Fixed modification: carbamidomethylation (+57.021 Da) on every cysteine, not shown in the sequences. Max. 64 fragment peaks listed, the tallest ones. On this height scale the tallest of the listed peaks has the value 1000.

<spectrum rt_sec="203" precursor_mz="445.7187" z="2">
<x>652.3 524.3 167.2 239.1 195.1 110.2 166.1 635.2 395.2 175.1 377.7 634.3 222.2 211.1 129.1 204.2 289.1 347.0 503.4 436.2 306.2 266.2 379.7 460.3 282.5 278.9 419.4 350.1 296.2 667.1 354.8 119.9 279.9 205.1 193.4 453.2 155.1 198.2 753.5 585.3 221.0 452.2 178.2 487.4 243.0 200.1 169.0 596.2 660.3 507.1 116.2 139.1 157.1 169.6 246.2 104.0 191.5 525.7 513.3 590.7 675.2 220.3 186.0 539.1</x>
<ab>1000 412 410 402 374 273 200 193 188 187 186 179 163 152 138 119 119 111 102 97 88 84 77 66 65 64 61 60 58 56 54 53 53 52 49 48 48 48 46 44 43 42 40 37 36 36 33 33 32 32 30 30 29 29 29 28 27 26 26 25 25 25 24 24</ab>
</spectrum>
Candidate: THQAFMR 99%
Modified residues: none | Calculated mass: 889.4229 Da | Error: -0.0 ppm | Intensity explained: 49% | Cleavages seen: 6 of 6 | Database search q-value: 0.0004 | Measured neutral mass: 889.423 Da
Peaks accounted for:
Imm-M 104.0
Imm-H 110.2
Imm-F 119.9
y1-H2O 157.1
y1 175.1
a2 211.1
b2 239.1
y2-NH3 289.1
y2 306.2
b3-NH3 350.1
y6++ 395.2
y3-NH3 436.2
y3 453.2
y4 524.3
b5 585.3
y5-NH3 635.2
y5 652.3

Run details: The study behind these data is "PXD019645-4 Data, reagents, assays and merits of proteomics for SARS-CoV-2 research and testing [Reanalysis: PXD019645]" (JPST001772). Digestion: trypsin. Data were collected on Orbitrap Fusion Lumos. Fragments were measured at unit resolution, so match them within 0.5 m/z.